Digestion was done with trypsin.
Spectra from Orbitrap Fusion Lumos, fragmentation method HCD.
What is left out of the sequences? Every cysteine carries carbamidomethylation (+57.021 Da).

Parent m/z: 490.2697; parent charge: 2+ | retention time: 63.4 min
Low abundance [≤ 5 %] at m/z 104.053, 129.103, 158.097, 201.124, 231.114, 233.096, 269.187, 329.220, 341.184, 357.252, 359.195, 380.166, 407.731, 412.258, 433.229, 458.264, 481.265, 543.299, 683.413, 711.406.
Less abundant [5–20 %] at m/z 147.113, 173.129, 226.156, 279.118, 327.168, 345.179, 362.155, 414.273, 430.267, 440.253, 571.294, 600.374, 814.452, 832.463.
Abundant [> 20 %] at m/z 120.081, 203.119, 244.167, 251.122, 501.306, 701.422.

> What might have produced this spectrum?
1. FMTVSGLPK [very strong, 99%]

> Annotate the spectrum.
104.053 → imm M
120.081 → imm F
129.103 → y1-H2O
147.113 → y1
173.129 → internal TV-CO
201.124 → internal TV
226.156 → y2-H2O
233.096 → internal MT
244.167 → y2
251.122 → a2
279.118 → b2
345.179 → internal TVSG
357.252 → y3
362.155 → b3-H2O
380.166 → b3
407.731 → y8-H2O^2
414.273 → y4
481.265 → prec-H2O^2
501.306 → y5
600.374 → y6
683.413 → y7-H2O
701.422 → y7
814.452 → y8-H2O
832.463 → y8

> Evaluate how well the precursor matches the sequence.
The calculated m/z equals 490.2677; accordingly, the error equals +4.1 ppm.

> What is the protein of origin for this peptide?
C-X-C motif chemokine 17 (CXCL17, Q6UXB2), residues 64 to 72.